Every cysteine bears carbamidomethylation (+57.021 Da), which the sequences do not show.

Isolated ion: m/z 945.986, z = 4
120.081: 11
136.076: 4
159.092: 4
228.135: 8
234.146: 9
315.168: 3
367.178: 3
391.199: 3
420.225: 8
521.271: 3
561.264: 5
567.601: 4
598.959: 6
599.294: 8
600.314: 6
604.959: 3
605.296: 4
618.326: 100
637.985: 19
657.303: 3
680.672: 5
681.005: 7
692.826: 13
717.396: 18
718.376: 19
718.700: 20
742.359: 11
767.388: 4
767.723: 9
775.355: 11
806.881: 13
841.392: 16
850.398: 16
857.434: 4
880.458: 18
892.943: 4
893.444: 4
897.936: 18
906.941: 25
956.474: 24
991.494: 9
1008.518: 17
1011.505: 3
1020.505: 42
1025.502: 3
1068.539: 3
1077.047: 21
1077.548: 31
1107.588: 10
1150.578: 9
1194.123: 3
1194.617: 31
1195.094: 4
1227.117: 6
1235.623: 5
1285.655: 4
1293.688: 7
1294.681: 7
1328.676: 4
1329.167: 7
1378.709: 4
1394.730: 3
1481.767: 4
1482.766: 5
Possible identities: {"GWRPYDIHSSNAVESLVQLFSTVSVQYVPTWSK": "99%"}
Share of listed intensity explained: 87%
Backbone bonds with an ion: 23 of 32
Protein match: Serine/threonine-protein kinase 32C (STK32C, Q86UX6)
Protein positions: 291-323
Organism: Homo sapiens
Order not shown by the fragments: G1-D6, I7-H8, S9-N11, S32-K33
Peak identities:
120.081: 11 <immonium F>
136.076: 4 <immonium Y>
159.092: 4 <immonium W>
228.135: 8 <int. VQ>
234.146: 9 <y2>
315.168: 3 <int. SVQ>
367.178: 3 <unknown>
391.199: 3 <int. VQY>
420.225: 8 <y3>
521.271: 3 <y4>
561.264: 5 <unknown>
567.601: 4 <unknown>
598.959: 6 <unknown>
599.294: 8 <unknown>
600.314: 6 <y5-H2O>
604.959: 3 <b16+++>
605.296: 4 <b16+++ iso1>
618.326: 100 <y5>
637.985: 19 <b17+++>
657.303: 3 <b11++>
680.672: 5 <b18+++>
681.005: 7 <b18+++ iso1>
692.826: 13 <b12++>
717.396: 18 <y6>
718.376: 19 <unknown>
718.700: 20 <unknown>
742.359: 11 <b13++>
767.388: 4 <b20+++>
767.723: 9 <b20+++ iso1>
775.355: 11 <b6>
806.881: 13 <b14++>
841.392: 16 <b15-H2O++>
850.398: 16 <b15++>
857.434: 4 <unknown>
880.458: 18 <y7>
892.943: 4 <unknown>
893.444: 4 <unknown>
897.936: 18 <b16-H2O++>
906.941: 25 <b16++>
956.474: 24 <b17++>
991.494: 9 <y8-NH3>
1008.518: 17 <y8>
1011.505: 3 <b18-H2O++>
1020.505: 42 <b18++>
1025.502: 3 <b8>
1068.539: 3 <b19-NH3++>
1077.047: 21 <b19++>
1077.548: 31 <b19++ iso1>
1107.588: 10 <y9>
1150.578: 9 <b20++>
1194.123: 3 <unknown>
1194.617: 31 <y10>
1195.094: 4 <unknown>
1227.117: 6 <unknown>
1235.623: 5 <b22-H2O++>
1285.655: 4 <unknown>
1293.688: 7 <y11>
1294.681: 7 <y11 iso1>
1328.676: 4 <b24-H2O++>
1329.167: 7 <b24-NH3++>
1378.709: 4 <y25++>
1394.730: 3 <y12>
1481.767: 4 <y13>
1482.766: 5 <y13 iso1>

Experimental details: Material from Homo sapiens was analysed. The proteins underwent trypsin digestion. The experiment used HCD for fragmentation.